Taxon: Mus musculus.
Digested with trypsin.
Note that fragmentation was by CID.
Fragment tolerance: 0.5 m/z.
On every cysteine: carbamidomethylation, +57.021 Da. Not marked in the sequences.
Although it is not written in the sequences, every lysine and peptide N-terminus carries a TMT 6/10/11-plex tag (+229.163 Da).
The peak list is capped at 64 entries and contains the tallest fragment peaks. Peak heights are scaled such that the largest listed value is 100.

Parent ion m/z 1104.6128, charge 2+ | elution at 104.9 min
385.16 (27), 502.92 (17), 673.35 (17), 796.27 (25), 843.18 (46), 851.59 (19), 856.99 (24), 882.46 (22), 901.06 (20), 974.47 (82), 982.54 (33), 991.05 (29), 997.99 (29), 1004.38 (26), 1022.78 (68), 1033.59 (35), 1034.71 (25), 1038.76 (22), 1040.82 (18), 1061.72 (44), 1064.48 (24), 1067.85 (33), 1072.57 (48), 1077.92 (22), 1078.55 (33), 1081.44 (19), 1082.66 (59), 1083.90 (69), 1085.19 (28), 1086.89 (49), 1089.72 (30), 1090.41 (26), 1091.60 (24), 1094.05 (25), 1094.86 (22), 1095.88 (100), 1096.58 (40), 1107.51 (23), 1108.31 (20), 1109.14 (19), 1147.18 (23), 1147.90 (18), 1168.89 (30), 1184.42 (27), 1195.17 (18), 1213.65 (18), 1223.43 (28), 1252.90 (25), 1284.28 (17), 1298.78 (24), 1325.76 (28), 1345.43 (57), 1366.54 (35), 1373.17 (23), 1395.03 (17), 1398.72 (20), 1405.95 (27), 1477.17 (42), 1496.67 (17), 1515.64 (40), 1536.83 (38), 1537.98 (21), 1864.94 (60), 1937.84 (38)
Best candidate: DGTGLGLGGGSPGASTPVLLPR
Assignment confidence: high, 90%
Next best: n/a
Modified residues: only the fixed ones | Matched intensity: 17% | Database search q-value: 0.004 | Organism: Mus musculus | Neutral mass: 2207.211 Da | Residues whose order the peaks leave open: D1-L5, G6-L7, G8-S11, P12-L19, L20-R22
Fragment matches:
385.16  y3
1107.51  y11
673.35  b5
843.18  b7
1089.72  y11-H2O
1496.67  b16-H2O
882.46  y8 or b8-H2O
1095.88  precursor-H2O++
1096.58  precursor-NH3++
1108.31  y11 13C